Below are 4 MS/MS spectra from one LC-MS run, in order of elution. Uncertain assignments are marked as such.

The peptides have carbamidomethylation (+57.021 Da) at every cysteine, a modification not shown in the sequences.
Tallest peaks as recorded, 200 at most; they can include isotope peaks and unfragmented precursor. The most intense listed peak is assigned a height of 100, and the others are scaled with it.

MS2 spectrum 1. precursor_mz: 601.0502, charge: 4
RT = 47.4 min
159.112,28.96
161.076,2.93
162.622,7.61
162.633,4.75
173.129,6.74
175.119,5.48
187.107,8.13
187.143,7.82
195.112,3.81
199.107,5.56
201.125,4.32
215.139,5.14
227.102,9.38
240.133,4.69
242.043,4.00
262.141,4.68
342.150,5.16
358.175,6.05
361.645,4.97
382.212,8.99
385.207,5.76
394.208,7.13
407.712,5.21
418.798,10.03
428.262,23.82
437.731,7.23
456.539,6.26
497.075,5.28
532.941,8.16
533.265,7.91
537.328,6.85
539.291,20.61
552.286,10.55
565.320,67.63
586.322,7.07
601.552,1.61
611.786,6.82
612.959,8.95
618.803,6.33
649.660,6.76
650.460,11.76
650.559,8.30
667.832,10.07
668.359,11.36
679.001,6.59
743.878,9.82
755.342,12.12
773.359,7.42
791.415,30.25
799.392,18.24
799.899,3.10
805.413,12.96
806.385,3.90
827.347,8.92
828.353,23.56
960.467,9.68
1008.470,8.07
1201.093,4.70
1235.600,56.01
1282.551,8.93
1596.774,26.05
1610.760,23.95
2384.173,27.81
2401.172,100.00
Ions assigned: 668.359 [y5], 805.413 [y6 +H], 1610.760 [y13], 612.959 [y15^3 +PE], 428.262 [b4], 565.320 [b5 +H], 791.415 [b7 +PE], 1235.600 [b11], 667.832 [b12^2 +V], 1596.774 [b14 +FD], 394.208 [y6-H2O^2], 437.731 [b8-H2O^2], 537.328 [a5], 1201.093 [precursor^2], 2401.172 [precursor]
Rank 1: SAIRHPETVEDVFDHTYKEK - 90%
Calculated monoisotopic mass: 2400.1710 Da
Bonds covered: 7 of 19

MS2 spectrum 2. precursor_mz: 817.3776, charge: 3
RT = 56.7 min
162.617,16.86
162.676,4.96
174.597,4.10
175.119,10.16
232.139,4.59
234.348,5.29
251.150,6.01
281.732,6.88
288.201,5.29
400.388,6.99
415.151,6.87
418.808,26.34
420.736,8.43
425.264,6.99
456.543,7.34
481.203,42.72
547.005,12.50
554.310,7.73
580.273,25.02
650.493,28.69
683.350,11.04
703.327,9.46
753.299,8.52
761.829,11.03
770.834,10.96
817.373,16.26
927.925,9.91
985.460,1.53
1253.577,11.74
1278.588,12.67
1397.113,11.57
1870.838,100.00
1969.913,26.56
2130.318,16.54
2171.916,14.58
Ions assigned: 175.119 [y1 +R], 288.201 [y2 +I], 425.264 [y3 +H], 554.310 [y4 +E], 683.350 [y5 +E], 1278.588 [y10], 1870.838 [y15], 1969.913 [y16 +V], 985.460 [y16^2], 481.203 [b4], 580.273 [b5 +V], 761.829 [y12-NH3^2], 817.373 [precursor^3], 251.150 [int. IH]
Rank 1: DDIHVAFICTENTNHEEHIR - 90%
Calculated monoisotopic mass: 2449.1081 Da
Bonds covered: 8 of 19

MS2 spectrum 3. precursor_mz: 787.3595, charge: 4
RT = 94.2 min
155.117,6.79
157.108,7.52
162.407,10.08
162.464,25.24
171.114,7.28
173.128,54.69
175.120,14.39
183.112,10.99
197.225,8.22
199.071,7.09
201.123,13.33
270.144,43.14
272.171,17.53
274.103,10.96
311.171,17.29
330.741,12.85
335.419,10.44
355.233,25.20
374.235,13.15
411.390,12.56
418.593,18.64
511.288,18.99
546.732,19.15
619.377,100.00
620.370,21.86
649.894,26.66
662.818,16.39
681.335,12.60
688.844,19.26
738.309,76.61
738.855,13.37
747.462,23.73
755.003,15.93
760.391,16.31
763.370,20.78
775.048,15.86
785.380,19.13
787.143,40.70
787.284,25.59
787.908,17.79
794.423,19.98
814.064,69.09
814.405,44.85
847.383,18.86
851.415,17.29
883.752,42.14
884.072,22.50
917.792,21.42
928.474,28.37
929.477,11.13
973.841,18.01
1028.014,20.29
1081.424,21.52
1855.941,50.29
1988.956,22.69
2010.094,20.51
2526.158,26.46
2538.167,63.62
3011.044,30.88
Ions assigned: 175.120 [y1 +R], 272.171 [y2 +P], 619.377 [y5 +PIH], 747.462 [y6 +K], 374.235 [y6^2], 1855.941 [y17], 928.474 [y17^2], 2538.167 [y23], 201.123 [b2 +SL], 157.108 [y1-H2O], 183.112 [b2-H2O], 270.144 [b3-H3PO4], 511.288 [b5-H3PO4], 173.128 [a2], 274.103 [int. SGE]
Rank 1: SLS[+79.9663]LQSGELES[+79.9663]PGDKFSGGTFDKPIHPR - 65% / S[+79.9663]LSLQSGELES[+79.9663]PGDKFSGGTFDKPIHPR - 10% / SLS[+79.9663]LQS[+79.9663]GELESPGDKFSGGTFDKPIHPR - 10% / SLSLQS[+79.9663]GELES[+79.9663]PGDKFSGGTFDKPIHPR - 5%
Localization is not certain.

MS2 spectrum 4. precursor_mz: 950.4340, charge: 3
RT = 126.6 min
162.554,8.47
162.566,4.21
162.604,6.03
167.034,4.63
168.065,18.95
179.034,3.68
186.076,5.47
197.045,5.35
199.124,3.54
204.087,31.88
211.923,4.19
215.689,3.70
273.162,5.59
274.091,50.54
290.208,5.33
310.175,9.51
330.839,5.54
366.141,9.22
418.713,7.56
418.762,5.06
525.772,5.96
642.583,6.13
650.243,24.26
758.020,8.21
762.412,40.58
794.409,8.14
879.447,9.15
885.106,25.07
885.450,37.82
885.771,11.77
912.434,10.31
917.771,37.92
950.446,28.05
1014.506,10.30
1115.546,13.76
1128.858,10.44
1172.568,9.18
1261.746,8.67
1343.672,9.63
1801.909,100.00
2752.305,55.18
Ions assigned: 310.175 [y2 +YK], 762.412 [y7], 1014.506 [y9 +HD], 1115.546 [y10 +T], 917.771 [precursor-H3PO4^3]
Rank 1: S[+79.9663]ISRISSGS[+79.9663]NPFLDITHDPNAAVYK - 10% / S[+79.9663]ISRIS[+79.9663]SGSNPFLDITHDPNAAVYK - 5% / S[+79.9663]ISRISS[+79.9663]GSNPFLDITHDPNAAVYK - 5% / S[+79.9663]IS[+79.9663]RISSGSNPFLDITHDPNAAVYK - 5%
Localization is not certain.

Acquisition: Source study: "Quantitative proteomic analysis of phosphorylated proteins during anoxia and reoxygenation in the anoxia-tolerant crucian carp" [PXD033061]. The sample derives from Carassius carassius. The study asks how protein phosphorylation in the brain and liver of the anoxia-tolerant crucian carp changes during anoxia and reoxygenation. Fish were kept 5 days in normoxia, 5 days in anoxia, or 5 days in anoxia followed by 1 day of reoxygenation, and phosphopeptides were quantified label-free. This deposit holds only brain runs. The sample: material: brain; extract: phosphopeptides (TiO2 enrichment). Proteolysis was carried out with trypsin. The instrument used was Q Exactive.